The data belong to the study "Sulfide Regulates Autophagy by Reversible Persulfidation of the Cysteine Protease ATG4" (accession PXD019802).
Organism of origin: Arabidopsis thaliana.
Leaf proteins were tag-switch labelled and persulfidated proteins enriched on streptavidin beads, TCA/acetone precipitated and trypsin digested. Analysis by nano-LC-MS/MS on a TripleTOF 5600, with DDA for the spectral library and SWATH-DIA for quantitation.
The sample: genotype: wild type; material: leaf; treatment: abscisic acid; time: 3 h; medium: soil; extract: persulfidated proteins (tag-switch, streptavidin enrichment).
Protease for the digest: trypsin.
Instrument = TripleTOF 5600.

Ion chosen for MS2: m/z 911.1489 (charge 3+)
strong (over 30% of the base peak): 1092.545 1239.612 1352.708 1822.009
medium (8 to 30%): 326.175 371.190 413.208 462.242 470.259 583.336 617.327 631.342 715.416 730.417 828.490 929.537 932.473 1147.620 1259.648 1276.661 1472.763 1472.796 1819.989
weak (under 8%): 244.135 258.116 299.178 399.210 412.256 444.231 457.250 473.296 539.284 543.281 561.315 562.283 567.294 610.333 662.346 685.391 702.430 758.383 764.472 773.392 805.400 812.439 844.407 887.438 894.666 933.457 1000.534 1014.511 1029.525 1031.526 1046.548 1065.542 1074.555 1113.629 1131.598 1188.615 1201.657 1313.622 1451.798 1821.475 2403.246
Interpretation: GVSFAVADASILGAPVESMTLNQQVVK - 0.90
Mods: none | Error: -0.5 ppm | Explained intensity: 17% | Backbone bonds with an ion: 9 of 26 | Observed mass: 2730.425 Da
Fragment assignments: 444.231 -> b(5)-H2O | 462.242 -> b(5) | 715.416 -> y(6) | 828.490 -> y(7) | 887.438 -> b(10)-H2O | 929.537 -> y(8) | 1131.598 -> b(12) | 1147.620 -> y(10) | 1188.615 -> b(13) | 1259.648 -> b(14) | 1276.661 -> y(11) | 1472.763 -> y(13)